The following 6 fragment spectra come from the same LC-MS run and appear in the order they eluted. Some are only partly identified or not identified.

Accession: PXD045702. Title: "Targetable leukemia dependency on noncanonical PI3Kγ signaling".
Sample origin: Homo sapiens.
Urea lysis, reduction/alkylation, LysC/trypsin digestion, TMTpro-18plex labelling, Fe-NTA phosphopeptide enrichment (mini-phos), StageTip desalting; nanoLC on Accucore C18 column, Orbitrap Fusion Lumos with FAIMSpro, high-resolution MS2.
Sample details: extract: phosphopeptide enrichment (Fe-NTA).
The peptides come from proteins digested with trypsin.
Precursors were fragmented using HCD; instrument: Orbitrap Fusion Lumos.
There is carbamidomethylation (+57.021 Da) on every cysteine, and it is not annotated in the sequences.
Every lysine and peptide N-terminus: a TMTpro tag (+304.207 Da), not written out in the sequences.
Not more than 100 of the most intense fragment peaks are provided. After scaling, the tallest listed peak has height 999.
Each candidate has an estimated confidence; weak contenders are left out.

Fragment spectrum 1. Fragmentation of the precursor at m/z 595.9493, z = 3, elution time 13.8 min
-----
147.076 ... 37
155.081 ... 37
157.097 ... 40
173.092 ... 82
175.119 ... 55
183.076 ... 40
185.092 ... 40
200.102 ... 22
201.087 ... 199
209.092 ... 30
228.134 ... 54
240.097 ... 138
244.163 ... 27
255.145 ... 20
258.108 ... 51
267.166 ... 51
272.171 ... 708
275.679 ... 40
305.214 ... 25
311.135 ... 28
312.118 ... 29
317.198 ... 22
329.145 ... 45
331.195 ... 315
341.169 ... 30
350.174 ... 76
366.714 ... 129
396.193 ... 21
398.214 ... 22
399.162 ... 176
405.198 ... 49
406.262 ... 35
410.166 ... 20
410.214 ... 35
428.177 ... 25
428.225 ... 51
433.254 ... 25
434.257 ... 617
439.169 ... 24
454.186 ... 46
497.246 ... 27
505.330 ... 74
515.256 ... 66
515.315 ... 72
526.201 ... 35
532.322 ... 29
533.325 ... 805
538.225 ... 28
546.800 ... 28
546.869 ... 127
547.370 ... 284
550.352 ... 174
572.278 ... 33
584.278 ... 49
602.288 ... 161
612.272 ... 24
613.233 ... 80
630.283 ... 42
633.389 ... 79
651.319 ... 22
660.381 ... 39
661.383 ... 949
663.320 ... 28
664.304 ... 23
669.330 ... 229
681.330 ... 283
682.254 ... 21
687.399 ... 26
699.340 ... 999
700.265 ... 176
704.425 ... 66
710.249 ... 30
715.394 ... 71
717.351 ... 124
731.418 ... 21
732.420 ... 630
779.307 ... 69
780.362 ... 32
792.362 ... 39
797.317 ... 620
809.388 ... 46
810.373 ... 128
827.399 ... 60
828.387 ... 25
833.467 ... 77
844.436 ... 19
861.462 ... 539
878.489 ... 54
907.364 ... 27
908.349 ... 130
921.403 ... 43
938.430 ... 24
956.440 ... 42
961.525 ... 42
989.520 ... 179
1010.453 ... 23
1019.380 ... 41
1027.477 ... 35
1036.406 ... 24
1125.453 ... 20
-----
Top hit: EVQAEQPSSSS[+79.9663]PR
P(correct): 98%
Chemical formula: C64[13C]7H118N19[15N]2O30P
Monoisotopic mass: 1784.8267 Da
Source protein: RNA-binding motif protein, X-linked 2 (RBMX2, Q9Y388)
Fragment annotation: 157.10 [PS-CO internal], 173.09 [AE-CO internal], 175.12 [y1], 183.08 [AE-H2O internal], 185.09 [PS internal], 200.10 [QA internal], 201.09 [AE internal], 228.13 [VQ internal], 240.10 [EQ-H2O internal], 255.15 [y2-NH3], 258.11 [EQ internal], 272.17 [y2], 305.21 [tag ion], 311.14 [QAE-H2O internal], 329.15 [QAE internal], 350.17 [y7-H3PO4^2], 399.16 [y7^2], 406.26 [a1], 428.23 [y4-H3PO4], 434.26 [b1], 439.17 [y3], 454.19 [y8-H2O^2], 505.33 [a2], 515.26 [y5-H3PO4], 515.32 [b2-H2O], 526.20 [y4], 533.33 [b2], 602.29 [y6-H3PO4], 613.23 [y5], 633.39 [a3], 661.38 [b3], 682.25 [y6-H2O], 699.34 [y7-H3PO4], 700.27 [y6], 704.43 [a4], 715.39 [b4-NH3], 732.42 [b4], 779.31 [y7-H2O], 797.32 [y7], 827.40 [y8-H3PO4], 833.47 [a5], 844.44 [b5-NH3], 861.46 [b5], 907.36 [y8-H2O], 908.35 [y8-NH3], 956.44 [y9-H3PO4], 961.53 [a6], 989.52 [b6], 1027.48 [y10-H3PO4], 1036.41 [y9-H2O], 1125.45 [y10]

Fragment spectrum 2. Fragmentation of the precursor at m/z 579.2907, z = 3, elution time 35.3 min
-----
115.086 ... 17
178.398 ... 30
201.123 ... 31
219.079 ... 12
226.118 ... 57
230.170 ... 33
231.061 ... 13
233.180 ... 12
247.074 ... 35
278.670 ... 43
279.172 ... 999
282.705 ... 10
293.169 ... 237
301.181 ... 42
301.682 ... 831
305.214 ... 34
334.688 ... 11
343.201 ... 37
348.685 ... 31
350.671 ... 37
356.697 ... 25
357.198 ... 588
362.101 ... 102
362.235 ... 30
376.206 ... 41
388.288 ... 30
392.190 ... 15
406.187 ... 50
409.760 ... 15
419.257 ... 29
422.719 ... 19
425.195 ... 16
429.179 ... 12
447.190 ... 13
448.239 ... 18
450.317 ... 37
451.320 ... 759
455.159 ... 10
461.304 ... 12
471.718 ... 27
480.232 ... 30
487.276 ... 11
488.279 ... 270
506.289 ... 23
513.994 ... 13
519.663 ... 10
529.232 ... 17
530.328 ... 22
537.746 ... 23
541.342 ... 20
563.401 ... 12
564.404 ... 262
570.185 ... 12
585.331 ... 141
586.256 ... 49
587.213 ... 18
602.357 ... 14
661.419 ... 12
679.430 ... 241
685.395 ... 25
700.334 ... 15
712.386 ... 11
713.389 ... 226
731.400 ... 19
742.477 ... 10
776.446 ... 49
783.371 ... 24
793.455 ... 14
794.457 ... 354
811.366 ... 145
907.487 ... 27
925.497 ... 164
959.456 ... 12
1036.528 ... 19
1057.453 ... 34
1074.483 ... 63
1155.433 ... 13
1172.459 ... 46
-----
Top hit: GGS[+79.9663]PQMDDIK
P(correct): 99%
Chemical formula: C58[13C]14H121N14[15N]4O26PS
Monoisotopic mass: 1734.8509 Da
Source protein: Translation initiation factor eIF2B subunit epsilon (EIF2B5, Q13144)
Fragment annotation: 219.08 [MD-CO internal], 226.12 [PQ internal], 231.06 [DD internal], 247.07 [MD internal], 282.71 [y2^2], 305.21 [tag ion], 362.10 [MDD internal], 362.24 [b1], 419.26 [b2], 451.32 [y1], 488.28 [b3-H3PO4], 564.40 [y2], 585.33 [b4-H3PO4], 586.26 [b3], 587.21 [PQMDD internal], 661.42 [y3-H2O], 679.43 [y3], 713.39 [b5-H3PO4], 776.45 [y4-H2O], 783.37 [a5], 794.46 [y4], 811.37 [b5], 907.49 [y5-H2O], 925.50 [y5], 959.46 [b7-H3PO4], 1036.53 [y6-NH3], 1074.48 [b8-H3PO4], 1155.43 [b8-NH3], 1172.46 [b8]

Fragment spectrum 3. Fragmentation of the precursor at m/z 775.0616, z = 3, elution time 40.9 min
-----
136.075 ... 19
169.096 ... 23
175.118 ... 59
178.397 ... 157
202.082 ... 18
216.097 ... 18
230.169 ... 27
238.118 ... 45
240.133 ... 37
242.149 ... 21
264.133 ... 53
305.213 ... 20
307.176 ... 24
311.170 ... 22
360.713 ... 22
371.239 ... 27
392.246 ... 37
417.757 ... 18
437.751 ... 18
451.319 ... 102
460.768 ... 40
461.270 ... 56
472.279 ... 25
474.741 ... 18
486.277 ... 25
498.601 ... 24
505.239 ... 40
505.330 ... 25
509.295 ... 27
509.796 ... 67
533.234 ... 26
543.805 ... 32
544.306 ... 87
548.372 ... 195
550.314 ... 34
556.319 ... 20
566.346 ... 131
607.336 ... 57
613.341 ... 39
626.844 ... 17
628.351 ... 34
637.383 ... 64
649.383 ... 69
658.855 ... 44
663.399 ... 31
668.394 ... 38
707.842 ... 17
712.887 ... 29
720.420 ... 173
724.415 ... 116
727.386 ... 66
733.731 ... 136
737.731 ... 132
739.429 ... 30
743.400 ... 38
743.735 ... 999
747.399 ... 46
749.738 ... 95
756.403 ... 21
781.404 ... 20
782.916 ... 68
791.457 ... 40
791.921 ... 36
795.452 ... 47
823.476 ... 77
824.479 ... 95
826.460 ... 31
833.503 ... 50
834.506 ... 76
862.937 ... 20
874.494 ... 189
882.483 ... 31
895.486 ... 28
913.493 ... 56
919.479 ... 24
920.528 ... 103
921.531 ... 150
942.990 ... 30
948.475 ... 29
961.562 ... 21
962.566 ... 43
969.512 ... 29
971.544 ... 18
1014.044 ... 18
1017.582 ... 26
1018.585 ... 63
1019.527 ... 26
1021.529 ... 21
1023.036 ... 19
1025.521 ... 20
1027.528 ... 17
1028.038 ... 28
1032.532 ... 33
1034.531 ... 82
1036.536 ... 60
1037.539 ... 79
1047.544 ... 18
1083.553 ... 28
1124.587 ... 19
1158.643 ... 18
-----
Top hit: SGSALLQSQSS[+79.9663]TEDPK
P(correct): 30%
Close rivals: SGSALLQS[+79.9663]QSSTEDPK (prob. 25%); SGSALLQSQS[+79.9663]STEDPK (prob. 20%); SGSALLQSQSST[+79.9663]EDPK (prob. 15%)
Too few site-determining ions to place the modification firmly.
Source protein: E3 ubiquitin-protein ligase BRE1A (RNF20, Q5VTR2)
Fragment annotation under the best match: 305.21 [tag ion], 392.25 [b1], 451.32 [y1], 548.37 [y2], 607.34 [b4], 663.40 [y3], 720.42 [b5], 833.50 [b6], 961.56 [b7], 1158.64 [b9-H2O]

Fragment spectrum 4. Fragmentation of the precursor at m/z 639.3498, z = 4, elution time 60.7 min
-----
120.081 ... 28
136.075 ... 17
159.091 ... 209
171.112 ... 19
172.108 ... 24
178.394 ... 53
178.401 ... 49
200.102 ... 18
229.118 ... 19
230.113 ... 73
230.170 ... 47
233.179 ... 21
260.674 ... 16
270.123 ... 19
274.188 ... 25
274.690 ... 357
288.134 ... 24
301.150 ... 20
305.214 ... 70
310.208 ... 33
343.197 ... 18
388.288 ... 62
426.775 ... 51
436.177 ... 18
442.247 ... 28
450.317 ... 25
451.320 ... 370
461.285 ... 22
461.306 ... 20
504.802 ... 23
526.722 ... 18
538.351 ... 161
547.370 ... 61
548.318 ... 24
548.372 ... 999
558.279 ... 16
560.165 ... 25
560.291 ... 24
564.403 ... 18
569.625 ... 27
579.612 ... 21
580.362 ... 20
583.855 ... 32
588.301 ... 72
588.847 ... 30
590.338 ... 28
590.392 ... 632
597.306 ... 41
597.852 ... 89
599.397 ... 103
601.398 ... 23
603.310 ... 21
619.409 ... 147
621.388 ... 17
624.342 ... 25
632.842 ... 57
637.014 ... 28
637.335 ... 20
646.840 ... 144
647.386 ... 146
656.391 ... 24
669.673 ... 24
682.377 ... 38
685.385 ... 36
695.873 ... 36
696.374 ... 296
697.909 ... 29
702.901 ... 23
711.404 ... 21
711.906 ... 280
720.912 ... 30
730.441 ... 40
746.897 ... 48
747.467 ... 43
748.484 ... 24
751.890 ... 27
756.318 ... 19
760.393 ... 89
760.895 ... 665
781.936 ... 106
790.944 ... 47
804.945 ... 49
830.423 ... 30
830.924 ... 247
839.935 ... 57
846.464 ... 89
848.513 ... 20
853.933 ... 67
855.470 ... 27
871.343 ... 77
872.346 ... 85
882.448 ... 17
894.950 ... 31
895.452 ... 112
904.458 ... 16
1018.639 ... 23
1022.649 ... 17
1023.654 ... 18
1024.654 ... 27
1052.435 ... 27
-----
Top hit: KDS[+79.9663]SSVVEWTQAPK
P(correct): 90%
Close rivals: KDSS[+79.9663]SVVEWTQAPK (prob. 10%)
Too few site-determining ions to place the modification firmly.
Chemical formula: C92[13C]21H184N21[15N]6O36P
Monoisotopic mass: 2553.3662 Da
Source protein: TBC1 domain family member 15 (TBC1D15, Q8TC07)
Fragment annotation under the best match: 159.09 [imm. W], 172.11 [QA-CO internal], 200.10 [QA internal], 229.12 [VE internal], 230.11 [TQ internal], 270.12 [WT-H2O internal], 274.69 [y2^2], 288.13 [WT internal], 301.15 [TQA internal], 305.21 [tag ion], 310.21 [y3^2], 426.78 [b2^2], 451.32 [y1], 461.29 [b3-H3PO4^2], 504.80 [b4-H3PO4^2], 548.32 [b5-H3PO4^2], 548.37 [y2], 588.30 [b5-H2O^2], 597.31 [b5^2], 597.85 [b6-H3PO4^2], 601.40 [y3-H2O], 619.41 [y3], 646.84 [b6^2], 647.39 [b7-H3PO4^2], 696.37 [b7^2], 711.91 [b8-H3PO4^2], 730.44 [y4-NH3], 747.47 [y4], 751.89 [b8-H2O^2], 760.90 [b8^2], 804.95 [b9-H3PO4^2], 848.51 [y5], 853.93 [b9^2], 855.47 [b10-H3PO4^2], 895.45 [b10-H2O^2], 904.46 [b10^2]

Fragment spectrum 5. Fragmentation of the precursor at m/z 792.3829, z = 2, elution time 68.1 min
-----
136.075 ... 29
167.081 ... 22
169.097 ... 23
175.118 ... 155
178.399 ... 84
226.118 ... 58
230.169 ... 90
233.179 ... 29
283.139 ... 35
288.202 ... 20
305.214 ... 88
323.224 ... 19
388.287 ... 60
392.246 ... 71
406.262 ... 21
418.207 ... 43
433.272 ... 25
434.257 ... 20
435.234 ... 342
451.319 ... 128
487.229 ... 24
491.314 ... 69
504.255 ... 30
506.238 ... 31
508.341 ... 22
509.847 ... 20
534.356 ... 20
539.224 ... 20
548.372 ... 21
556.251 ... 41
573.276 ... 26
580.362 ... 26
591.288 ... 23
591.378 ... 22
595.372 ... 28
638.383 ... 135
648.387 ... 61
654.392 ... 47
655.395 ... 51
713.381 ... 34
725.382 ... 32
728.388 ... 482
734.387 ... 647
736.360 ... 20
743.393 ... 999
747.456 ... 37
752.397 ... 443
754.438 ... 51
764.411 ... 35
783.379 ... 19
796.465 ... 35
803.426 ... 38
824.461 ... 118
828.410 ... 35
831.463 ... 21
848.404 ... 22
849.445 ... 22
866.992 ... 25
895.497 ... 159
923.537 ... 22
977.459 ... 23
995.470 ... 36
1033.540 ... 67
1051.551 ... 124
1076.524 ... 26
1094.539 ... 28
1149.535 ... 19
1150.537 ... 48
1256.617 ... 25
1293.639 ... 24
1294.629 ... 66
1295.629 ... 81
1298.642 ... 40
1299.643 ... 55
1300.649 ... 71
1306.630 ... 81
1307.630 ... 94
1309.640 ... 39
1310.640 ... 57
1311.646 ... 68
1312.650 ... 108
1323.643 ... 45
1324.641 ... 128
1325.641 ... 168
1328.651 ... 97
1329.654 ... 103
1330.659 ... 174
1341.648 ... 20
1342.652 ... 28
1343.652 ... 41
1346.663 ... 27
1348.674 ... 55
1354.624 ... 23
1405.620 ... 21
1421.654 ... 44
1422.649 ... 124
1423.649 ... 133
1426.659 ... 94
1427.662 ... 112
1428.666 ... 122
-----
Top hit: SVFWASS[+79.9663]PYR
P(correct): 95%
Close rivals: SVFWAS[+79.9663]SPYR (prob. 5%)
Too few site-determining ions to place the modification firmly.
Chemical formula: C65[13C]7H104N15[15N]2O21P
Monoisotopic mass: 1582.7506 Da
Source protein: Protein transport protein Sec16A (SEC16A, O15027)
Fragment annotation under the best match: 136.08 [imm. Y], 175.12 [y1], 305.21 [tag ion], 392.25 [b1], 418.21 [y3-NH3], 435.23 [y3], 491.31 [b2], 504.26 [y4-H3PO4], 591.29 [y5-H3PO4], 638.38 [b3], 743.39 [parent-H3PO4^2], 783.38 [parent-H2O^2], 796.47 [a4], 824.46 [b4], 848.40 [y7-H3PO4], 895.50 [b5], 995.47 [y8-H3PO4], 1051.55 [b7-H3PO4], 1094.54 [y9-H3PO4], 1149.54 [b7]

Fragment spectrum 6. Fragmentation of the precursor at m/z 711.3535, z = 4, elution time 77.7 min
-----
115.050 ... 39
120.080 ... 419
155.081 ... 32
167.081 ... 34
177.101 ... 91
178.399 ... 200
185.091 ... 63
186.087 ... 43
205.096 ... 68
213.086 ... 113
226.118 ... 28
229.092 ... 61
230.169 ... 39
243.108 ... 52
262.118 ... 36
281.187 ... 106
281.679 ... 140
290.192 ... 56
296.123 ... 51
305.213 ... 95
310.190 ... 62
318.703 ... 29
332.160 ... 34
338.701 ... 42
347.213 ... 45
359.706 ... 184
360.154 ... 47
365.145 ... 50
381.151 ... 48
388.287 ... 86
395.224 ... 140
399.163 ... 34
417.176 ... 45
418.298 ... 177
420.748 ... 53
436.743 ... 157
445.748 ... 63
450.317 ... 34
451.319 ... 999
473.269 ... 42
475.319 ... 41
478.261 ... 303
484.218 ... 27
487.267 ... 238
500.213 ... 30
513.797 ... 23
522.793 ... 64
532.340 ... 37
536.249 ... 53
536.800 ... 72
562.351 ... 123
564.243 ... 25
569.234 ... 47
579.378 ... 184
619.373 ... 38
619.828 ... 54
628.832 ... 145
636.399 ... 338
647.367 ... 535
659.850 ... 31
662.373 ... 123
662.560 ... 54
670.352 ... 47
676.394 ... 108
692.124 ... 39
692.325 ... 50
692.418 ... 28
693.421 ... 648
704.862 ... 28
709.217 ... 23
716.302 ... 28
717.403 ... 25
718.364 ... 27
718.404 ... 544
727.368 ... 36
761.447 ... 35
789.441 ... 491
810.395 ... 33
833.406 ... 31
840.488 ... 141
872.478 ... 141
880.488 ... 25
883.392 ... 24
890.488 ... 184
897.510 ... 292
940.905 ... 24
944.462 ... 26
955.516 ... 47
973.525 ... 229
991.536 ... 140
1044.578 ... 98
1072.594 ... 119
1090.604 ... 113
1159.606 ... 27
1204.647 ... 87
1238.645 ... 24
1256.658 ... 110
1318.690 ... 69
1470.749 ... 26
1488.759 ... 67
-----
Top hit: IGGDAATTVNNST[+79.9663]PDFGFGGQK
P(correct): 85%
Close rivals: IGGDAATTVNNS[+79.9663]TPDFGFGGQK (prob. 15%)
Too few site-determining ions to place the modification firmly.
Chemical formula: C108[13C]14H191N28[15N]4O43P
Monoisotopic mass: 2841.3831 Da
Source protein: Far upstream element-binding protein 2 (KHSRP, Q92945)
Fragment annotation under the best match: 115.05 [GG internal], 120.08 [imm. F], 177.10 [FG-CO internal], 185.09 [PD-CO internal], 186.09 [GQ internal], 205.10 [FG internal], 213.09 [PD internal], 229.09 [NN internal], 243.11 [GGQ internal], 262.12 [GFG internal], 281.68 [y2-NH3^2], 290.19 [y2^2], 305.21 [tag ion], 310.19 [y3-NH3^2], 318.70 [y3^2], 338.70 [y4-NH3^2], 347.21 [y4^2], 360.15 [PDF internal], 417.18 [PDFG internal], 418.30 [b1], 420.75 [y5^2], 451.32 [y1], 475.32 [b2], 522.79 [y7^2], 532.34 [b3], 562.35 [y2-NH3], 564.24 [PDFGF internal], 579.38 [y2], 619.37 [y3-NH3], 619.83 [y9-H2O^2], 628.83 [y9^2], 636.40 [y3], 647.37 [b4], 670.35 [y10-H3PO4^2], 676.39 [y4-NH3], 693.42 [y4], 718.40 [b5], 761.45 [a6], 789.44 [b6], 840.49 [y5], 872.48 [b7-H2O], 880.49 [y6-NH3], 890.49 [b7], 897.51 [y6], 973.53 [b8-H2O], 991.54 [b8], 1044.58 [y7], 1072.59 [b9-H2O], 1090.60 [b9], 1159.61 [y8], 1204.65 [b10], 1238.65 [y9-H2O], 1256.66 [y9], 1318.69 [b11], 1488.76 [b13-H3PO4]